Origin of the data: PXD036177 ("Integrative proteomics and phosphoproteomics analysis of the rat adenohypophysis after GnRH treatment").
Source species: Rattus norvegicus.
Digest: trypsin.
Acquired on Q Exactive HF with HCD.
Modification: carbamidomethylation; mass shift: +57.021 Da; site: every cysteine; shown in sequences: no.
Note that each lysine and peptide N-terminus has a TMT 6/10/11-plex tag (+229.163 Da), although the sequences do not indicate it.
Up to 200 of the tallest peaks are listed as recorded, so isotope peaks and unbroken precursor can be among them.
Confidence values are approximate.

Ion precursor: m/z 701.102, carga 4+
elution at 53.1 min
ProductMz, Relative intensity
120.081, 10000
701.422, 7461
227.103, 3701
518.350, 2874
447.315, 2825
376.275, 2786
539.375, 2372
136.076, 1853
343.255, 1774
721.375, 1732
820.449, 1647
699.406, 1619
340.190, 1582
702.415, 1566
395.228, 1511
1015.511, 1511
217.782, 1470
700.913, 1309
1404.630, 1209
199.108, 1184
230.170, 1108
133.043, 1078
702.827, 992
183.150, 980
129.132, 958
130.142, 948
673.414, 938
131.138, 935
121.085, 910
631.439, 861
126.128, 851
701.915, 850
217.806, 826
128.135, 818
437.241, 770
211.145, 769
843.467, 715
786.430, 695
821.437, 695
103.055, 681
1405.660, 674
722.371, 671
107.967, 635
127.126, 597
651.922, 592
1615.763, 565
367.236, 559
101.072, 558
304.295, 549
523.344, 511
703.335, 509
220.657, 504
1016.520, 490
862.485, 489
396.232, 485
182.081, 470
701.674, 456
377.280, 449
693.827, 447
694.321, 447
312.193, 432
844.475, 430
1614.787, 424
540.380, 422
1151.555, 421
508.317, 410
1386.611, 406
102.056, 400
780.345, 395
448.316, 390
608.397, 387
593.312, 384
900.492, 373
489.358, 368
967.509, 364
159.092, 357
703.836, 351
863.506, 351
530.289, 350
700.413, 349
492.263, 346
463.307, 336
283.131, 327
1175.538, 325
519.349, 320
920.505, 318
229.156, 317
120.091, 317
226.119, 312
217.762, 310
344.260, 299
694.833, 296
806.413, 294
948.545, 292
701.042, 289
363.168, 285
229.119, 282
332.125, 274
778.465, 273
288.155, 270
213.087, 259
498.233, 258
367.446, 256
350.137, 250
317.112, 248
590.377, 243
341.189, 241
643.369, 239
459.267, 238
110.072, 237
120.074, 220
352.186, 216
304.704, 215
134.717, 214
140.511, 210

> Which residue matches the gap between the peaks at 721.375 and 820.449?
Taking the difference yields 99.074, in agreement with valine (V), residue mass 99.068.

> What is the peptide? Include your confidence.
1. DFTQVFDSYAQFEESM(ox)IAAK	99%

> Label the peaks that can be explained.
101.07 [imm(Q)], 102.06 [imm(E)], 120.08 [imm(F)], 121.09 [imm(F) iso1], 126.13 [tag reporter], 127.13 [tag reporter], 128.14 [tag reporter], 129.13 [tag reporter], 130.14 [tag reporter], 131.14 [tag reporter], 136.08 [imm(Y)], 230.17 [intact tag], 332.13 [int FDS-H2O], 350.14 [int FDS], 363.17 [int YAQ], 376.28 [y1], 377.28 [y1 iso1], 447.32 [y2], 448.32 [y2 iso1], 492.26 [b2], 518.35 [y3], 519.35 [y3 iso1], 593.31 [b3], 631.44 [y4], 721.38 [b4], 778.47 [y5], 820.45 [b5], 967.51 [b6], 1151.56 [b8-H2O], 1614.79 [y12-H2O], 1615.76 [y12-NH3]

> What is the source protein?
Pre-mRNA-splicing factor SYF1 (Xab2, Q99PK0), residues 291 to 310.

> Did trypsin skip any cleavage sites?
None present.

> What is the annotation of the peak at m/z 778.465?
At m/z 778.465: y5, corresponding to the last 5 residues (MIAAK), charge 1+.